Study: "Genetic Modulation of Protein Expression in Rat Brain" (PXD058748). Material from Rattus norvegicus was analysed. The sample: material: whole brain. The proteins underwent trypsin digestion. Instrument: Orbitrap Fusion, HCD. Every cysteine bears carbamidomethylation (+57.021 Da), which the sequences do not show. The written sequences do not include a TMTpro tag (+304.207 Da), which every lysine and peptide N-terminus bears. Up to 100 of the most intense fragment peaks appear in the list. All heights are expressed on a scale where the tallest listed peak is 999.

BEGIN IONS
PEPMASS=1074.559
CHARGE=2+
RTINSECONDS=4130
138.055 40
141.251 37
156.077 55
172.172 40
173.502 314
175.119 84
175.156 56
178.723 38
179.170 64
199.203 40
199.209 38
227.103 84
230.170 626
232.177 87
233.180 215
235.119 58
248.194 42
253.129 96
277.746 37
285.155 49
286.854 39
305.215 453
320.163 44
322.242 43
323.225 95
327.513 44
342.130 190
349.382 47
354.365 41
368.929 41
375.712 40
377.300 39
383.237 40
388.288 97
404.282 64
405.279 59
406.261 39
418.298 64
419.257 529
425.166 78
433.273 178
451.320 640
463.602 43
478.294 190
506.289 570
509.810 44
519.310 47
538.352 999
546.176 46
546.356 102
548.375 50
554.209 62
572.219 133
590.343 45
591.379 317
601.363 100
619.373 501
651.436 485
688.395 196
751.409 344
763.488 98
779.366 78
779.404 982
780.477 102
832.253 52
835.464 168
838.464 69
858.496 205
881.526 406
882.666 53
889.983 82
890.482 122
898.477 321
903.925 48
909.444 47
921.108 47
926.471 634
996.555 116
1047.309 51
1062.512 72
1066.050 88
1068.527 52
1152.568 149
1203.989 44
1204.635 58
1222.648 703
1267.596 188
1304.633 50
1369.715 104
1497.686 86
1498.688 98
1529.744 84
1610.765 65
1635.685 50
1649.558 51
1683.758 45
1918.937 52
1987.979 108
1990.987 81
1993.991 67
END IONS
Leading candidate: NSLCFPEDTEISK (confidence 99%)
Modified residues: only the fixed ones
Elemental formula: C81[13C]14H152N18[15N]4O31S
Calculated mass: 2147.1066 Da
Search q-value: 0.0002
Species: Rattus norvegicus
Order not shown by the fragments: P6-E7
Ions assigned: 451.320 y1 | 538.352 y2 | 651.436 y3 | 780.477 y4 | 881.526 y5 | 996.555 y6 | 1222.648 y8 | 1369.715 y9 | 1529.744 y10 | 419.257 b1 | 506.289 b2 | 619.373 b3 | 779.404 b4 | 926.471 b5 | 1152.568 b7 | 1267.596 b8 | 1497.686 b10 | 1610.765 b11 | 1204.635 y8-H2O | 601.363 b3-H2O | 909.444 b5-NH3 | 478.294 a2 | 591.379 a3 | 751.409 a4 | 898.477 a5 | 1066.050 precursor-NH3++ | 227.103 internal PE | 342.130 internal PED | 572.219 internal PEDTE | 305.215 tag ion | 1498.688 b10 13C